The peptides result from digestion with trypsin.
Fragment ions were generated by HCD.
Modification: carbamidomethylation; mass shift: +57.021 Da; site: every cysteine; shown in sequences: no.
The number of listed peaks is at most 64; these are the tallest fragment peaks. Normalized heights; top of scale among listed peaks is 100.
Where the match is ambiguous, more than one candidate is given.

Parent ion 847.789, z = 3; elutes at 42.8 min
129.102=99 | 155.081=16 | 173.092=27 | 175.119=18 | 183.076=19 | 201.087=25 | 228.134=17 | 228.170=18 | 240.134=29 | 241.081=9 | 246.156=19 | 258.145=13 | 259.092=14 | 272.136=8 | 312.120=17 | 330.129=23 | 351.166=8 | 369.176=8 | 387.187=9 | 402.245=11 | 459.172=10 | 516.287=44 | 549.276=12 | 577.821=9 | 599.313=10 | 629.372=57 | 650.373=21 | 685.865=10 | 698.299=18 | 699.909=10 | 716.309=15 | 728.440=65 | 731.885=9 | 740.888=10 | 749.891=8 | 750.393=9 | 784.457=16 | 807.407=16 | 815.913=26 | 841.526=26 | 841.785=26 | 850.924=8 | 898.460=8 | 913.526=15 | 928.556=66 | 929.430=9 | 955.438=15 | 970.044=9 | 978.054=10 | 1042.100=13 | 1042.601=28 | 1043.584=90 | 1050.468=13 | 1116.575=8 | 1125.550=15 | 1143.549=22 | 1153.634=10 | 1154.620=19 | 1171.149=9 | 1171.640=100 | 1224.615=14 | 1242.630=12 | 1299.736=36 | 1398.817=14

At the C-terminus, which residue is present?
R = arginine.

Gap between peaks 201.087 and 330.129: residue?
The residue mass of glutamate (E) is 129.043, which matches the gap of 129.042.

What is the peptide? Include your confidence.
EAEEKEKEGIVKQDSLVINLNR
Confidence in the match: very high, 99%

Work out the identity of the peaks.
175.119 y1, 402.245 y3, 516.287 y4, 629.372 y5, 728.440 y6, 841.526 y7, 928.556 y8, 1043.584 y9, 1171.640 y10, 1299.736 y11, 650.373 y11 2+, 1398.817 y12, 699.909 y12 2+, 913.526 y16 2+, 978.054 y17 2+, 1042.100 y18 2+, 1171.149 y20 2+, 201.087 b2, 330.129 b3, 459.172 b4, 716.309 b6, 1143.549 b10, 1242.630 b11, 685.865 b12 2+, 749.891 b13 2+, 807.407 b14 2+, 850.924 b15 2+, 272.136 y2-NH3, 1153.634 y10-H2O, 1154.620 y10-NH3, 183.076 b2-H2O, 312.120 b3-H2O, 698.299 b6-H2O, 955.438 b8-H2O, 1125.550 b10-H2O, 1224.615 b11-H2O, 740.888 b13-H2O 2+, 898.460 b16-H2O 2+, 173.092 a2, 841.785 prec-H2O 3+, 228.134 int. IN, 228.170 int. VK, 240.134 int. EK-H2O, 241.081 int. EE-H2O, 258.145 int. EK, 259.092 int. EE, 369.176 int. EEK-H2O, 387.187 int. EEK, 750.393 b13 2+ M+1, 1042.601 y18 2+ M+1

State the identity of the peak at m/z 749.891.
The signal at m/z 749.891 is annotated b13 2+: the first 13 residues (EAEEKEKEGIVKQ), charge 2+.

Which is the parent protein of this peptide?
FACT complex subunit SPT16 (SUPT16H, Q9Y5B9), residues 636 to 657.